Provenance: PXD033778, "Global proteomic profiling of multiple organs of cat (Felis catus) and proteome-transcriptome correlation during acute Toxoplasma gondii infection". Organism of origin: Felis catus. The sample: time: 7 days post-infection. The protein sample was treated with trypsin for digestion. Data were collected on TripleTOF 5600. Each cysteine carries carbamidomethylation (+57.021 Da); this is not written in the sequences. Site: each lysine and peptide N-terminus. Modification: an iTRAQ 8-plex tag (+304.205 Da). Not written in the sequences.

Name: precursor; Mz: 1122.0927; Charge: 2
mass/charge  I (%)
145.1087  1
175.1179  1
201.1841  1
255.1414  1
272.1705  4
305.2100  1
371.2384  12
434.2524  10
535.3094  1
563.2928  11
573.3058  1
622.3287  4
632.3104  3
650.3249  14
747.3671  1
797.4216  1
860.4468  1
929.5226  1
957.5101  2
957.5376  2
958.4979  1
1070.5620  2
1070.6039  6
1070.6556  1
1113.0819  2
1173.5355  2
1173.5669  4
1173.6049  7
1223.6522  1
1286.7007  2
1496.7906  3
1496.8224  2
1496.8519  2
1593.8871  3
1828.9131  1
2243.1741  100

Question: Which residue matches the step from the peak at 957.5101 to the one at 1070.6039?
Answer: The separation is 113.0938, consistent with leucine or isoleucine (L/I) at residue mass 113.0841.

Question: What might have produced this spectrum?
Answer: EESPPLIGQQSTVSDVPR - 0.99

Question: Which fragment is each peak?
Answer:
m/z 175.1179: y1+
m/z 272.1705: y2+
m/z 371.2384: y3+
m/z 573.3058: y5+
m/z 860.4468: y8+
m/z 1173.5669: y11+
m/z 1496.8224: y14+
m/z 1593.8871: y15+
m/z 797.4216: y15++
m/z 434.2524: b1+
m/z 563.2928: b2+
m/z 650.3249: b3+
m/z 747.3671: b4+
m/z 957.5101: b6+
m/z 1070.6039: b7+
m/z 255.1414: y2-NH3+
m/z 632.3104: b3-H2O+
m/z 535.3094: a2+
m/z 622.3287: a3+
m/z 929.5226: a6+
m/z 1113.0819: parent-H2O++
m/z 2243.1741: parent+
m/z 305.2100: intact tag

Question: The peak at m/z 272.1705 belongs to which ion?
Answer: m/z 272.1705 corresponds to y2+, i.e. the last 2 residues (PR), charge 1+.